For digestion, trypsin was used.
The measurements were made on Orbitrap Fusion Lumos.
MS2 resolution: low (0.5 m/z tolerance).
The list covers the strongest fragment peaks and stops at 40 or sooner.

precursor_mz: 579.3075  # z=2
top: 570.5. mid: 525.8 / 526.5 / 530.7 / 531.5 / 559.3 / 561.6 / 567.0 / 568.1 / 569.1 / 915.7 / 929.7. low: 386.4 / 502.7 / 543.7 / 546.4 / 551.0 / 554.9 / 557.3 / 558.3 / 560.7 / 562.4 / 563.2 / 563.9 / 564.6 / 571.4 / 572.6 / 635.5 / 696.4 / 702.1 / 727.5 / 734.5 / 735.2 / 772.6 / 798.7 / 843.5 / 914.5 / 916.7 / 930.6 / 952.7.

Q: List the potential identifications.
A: LDDSDIIAAPK
Estimated confidence: 0.99

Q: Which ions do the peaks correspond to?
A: {"y4": 386.4, "b5": 546.4, "parent-18^2": 570.5, "y7": 727.5, "b8": 843.5, "b9": 914.5, "y9": 929.7, "y9 M+1": 930.6}

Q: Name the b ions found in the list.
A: b5, b8 and b9.

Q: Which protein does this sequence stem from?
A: Importin N-terminal domain-containing protein (SELMODRAFT_158348, D8SUA8), residues 737 to 747 (not unique: other genes encoding it, 1).